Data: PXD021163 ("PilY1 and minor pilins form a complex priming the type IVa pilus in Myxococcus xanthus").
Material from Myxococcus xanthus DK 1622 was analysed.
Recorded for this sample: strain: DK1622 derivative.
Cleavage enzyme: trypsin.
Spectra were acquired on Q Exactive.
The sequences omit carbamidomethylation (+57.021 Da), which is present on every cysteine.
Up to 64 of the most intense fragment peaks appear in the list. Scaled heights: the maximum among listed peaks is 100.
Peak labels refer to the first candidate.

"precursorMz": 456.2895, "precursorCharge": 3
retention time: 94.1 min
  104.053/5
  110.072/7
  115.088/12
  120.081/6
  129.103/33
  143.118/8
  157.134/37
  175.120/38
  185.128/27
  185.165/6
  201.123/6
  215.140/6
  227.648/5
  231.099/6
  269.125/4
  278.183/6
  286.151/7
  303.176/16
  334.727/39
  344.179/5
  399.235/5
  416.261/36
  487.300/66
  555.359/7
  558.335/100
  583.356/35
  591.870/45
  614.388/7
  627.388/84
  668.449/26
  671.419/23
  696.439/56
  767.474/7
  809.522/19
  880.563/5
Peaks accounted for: a2 = 157.134 | y1 = 175.120 | b2 = 185.128 | y2-NH3 = 286.151 | y2 = 303.176 | y3-NH3 = 399.235 | y3 = 416.261 | y4 = 487.300 | a5 = 555.359 | y5 = 558.335 | b5 = 583.356 | y10^2 = 591.870 | y11^2 = 627.388 | a6 = 668.449 | y6 = 671.419 | b6 = 696.439 | y7-NH3 = 767.474 | b7 = 809.522 | b8 = 880.563
Interpretation: IALREILAALQR, near certain, 99%
Modified residues: none | Error: +0.8 ppm | Cleavages seen: 9 of 11 | From protein: Macro domain-containing protein (MXAN_1646, Q1DBS5) | Taxon: Myxococcus xanthus